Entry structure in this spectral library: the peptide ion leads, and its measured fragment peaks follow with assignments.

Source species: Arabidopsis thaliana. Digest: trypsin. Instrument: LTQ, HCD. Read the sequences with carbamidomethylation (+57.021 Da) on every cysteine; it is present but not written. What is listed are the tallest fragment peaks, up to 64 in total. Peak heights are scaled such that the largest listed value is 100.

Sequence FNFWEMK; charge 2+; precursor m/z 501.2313
(104.053,5%) imm(M),(110.072,4%),(111.044,9%),(113.060,6%),(120.081,100%) imm(F)
(129.102,14%) y1-H2O,(130.065,5%),(130.086,11%) y1-NH3,(131.070,7%),(133.043,4%)
(133.086,80%),(136.076,16%),(137.060,4%),(143.118,4%),(147.113,18%) y1
(151.097,4%),(155.070,11%),(159.091,17%) imm(W),(169.133,4%),(175.119,13%)
(177.112,18%),(183.113,5%),(183.148,5%),(187.144,4%),(195.123,7%)
(197.128,10%),(199.096,4%),(199.180,4%),(201.122,4%),(211.143,5%)
(215.139,5%),(217.097,13%),(228.133,7%),(234.122,5%) a2,(239.149,6%)
(243.125,4%),(245.092,10%) b2-NH3,(262.118,13%) b2,(272.148,13%),(278.153,15%) y2
(280.110,4%),(283.174,4%),(285.157,5%),(316.128,4%),(327.203,5%)
(334.155,6%),(353.219,5%),(380.206,4%),(389.185,9%) y3-H2O,(407.195,7%) y3
(459.276,4%),(460.250,4%),(463.195,6%) int. FWE,(492.815,4%),(544.344,6%)
(550.248,4%),(581.381,4%),(593.275,8%) y4,(605.376,11%),(657.432,5%)
(740.342,11%) y5,(775.486,7%),(837.352,6%),(854.373,6%)
How sure: confident

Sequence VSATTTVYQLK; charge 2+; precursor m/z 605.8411
(102.055,14%),(110.071,100%),(120.081,42%),(129.102,71%) y1-H2O,(130.086,32%) y1-NH3
(133.061,36%),(136.076,63%) imm(Y),(143.118,18%),(147.113,63%) y1,(159.113,33%) a2
(169.097,31%) b2-H2O,(171.113,28%),(175.119,62%),(183.149,31%),(185.165,36%)
(187.107,33%) b2,(201.123,38%),(210.025,22%),(211.144,14%),(213.160,15%)
(216.098,11%),(219.149,13%),(227.102,32%),(229.118,38%),(235.119,38%)
(240.134,35%) b3-H2O,(241.997,15%),(260.196,31%) y2,(268.164,16%),(270.181,16%)
(288.202,11%),(303.212,21%),(326.170,13%),(346.149,12%),(358.212,12%)
(371.229,11%) y3-NH3,(376.185,13%),(459.262,15%),(506.280,13%),(527.298,13%)
(536.282,13%),(536.794,13%),(551.319,24%) y4,(564.317,30%),(573.322,16%)
(587.322,12%),(588.319,27%),(596.317,29%),(650.394,12%),(705.353,12%)
(733.381,12%),(734.385,18%),(746.411,15%),(751.435,22%) y6,(827.366,15%)
(842.448,24%),(852.482,22%) y7,(953.527,19%) y8,(955.544,12%),(980.526,13%)
(981.522,13%),(1024.568,18%) y9,(1072.584,12%),(1111.599,15%) y10
How sure: probable

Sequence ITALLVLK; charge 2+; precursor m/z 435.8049
(100.112,11%),(104.053,10%),(110.071,22%),(114.091,25%),(120.081,52%)
(129.102,36%) y1-H2O,(130.065,10%),(130.086,21%) y1-NH3,(133.086,20%),(136.075,34%)
(142.122,25%),(143.117,21%),(147.101,9%),(147.113,38%) y1,(159.091,16%)
(171.113,12%),(173.128,45%),(175.119,38%),(182.080,11%),(183.149,12%)
(185.128,9%),(185.165,14%),(187.144,60%) a2,(188.070,11%),(197.128,21%) b2-H2O
(199.108,10%),(199.180,12%),(201.123,35%),(209.164,15%),(215.139,33%) b2
(227.101,10%),(227.175,12%),(228.159,14%),(235.107,9%),(242.150,13%)
(244.130,17%),(258.145,9%),(260.196,40%) y2,(268.165,18%) b3-H2O,(286.175,16%) b3
(298.212,28%) int. ALL,(322.248,32%),(323.229,17%),(359.267,15%) y3,(367.232,13%)
(381.250,9%) b4-H2O,(397.283,19%) int. ALLV,(399.262,16%) b4,(412.255,9%),(430.302,15%)
(471.293,9%),(472.348,14%) y4,(480.318,10%),(498.331,12%),(499.283,12%)
(501.337,19%),(585.434,13%) y5,(646.366,34%),(656.469,47%) y6,(671.443,50%)
(757.518,52%) y7,(758.476,100%),(775.413,15%),(847.485,29%)
How sure: confident